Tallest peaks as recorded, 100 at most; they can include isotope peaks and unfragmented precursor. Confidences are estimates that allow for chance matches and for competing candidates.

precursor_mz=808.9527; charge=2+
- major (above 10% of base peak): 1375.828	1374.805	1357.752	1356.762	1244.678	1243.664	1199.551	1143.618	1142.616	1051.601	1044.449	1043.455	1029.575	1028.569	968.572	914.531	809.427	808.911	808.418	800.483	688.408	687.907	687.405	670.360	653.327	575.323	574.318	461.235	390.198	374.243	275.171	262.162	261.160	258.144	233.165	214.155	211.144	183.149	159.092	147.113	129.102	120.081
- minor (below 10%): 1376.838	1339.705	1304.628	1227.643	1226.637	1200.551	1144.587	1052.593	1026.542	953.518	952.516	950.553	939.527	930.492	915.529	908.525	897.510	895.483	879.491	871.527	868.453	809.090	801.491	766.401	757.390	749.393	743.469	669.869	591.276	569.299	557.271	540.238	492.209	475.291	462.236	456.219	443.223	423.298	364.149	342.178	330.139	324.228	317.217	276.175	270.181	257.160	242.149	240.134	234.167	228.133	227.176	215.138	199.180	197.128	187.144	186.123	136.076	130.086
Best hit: FLLTNNNLLLADQK (99%)
PTMs: none
Share of listed intensity explained: 60%
Bond coverage: 12 of 13
Protein match: Unconventional myosin-Ib (MYO1B, O43795)
Precursor neutral mass: 1615.891 Da
Marked peaks:
261.160,b2
233.165,a2
1243.664,y11
574.318,y5
461.235,y4
120.081,immonium F
1142.616,y10
687.405,y6
275.171,y2
688.408,y6 13C
390.198,y3
1244.678,y11 13C
914.531,y8
258.144,y2-NH3
1028.569,y9
129.102,y1-H2O
147.113,y1
800.483,y7
374.243,b3
575.323,y5 13C
1143.618,y10 13C
262.162,b2 13C
1029.575,y9 13C
670.360,y12-NH3^2
462.236,y4 13C
257.160,y2-H2O
234.167,a2 13C
456.219,int NNNL
915.529,y8 13C
215.138,int LT
227.176,int LL
187.144,int LT-CO
475.291,b4
669.869,y12-H2O^2
897.510,y8-NH3
199.180,int LL-CO
801.491,y7 13C
1226.637,y11-NH3
1227.643,y11-NH3 13C
228.133,int NL
130.086,y1-NH3
342.178,int NNL
197.128,int LT-H2O
330.139,int TNN
276.175,y2 13C
443.223,y4-H2O

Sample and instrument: The sample was prepared from Homo sapiens. Peptides were fragmented with HCD.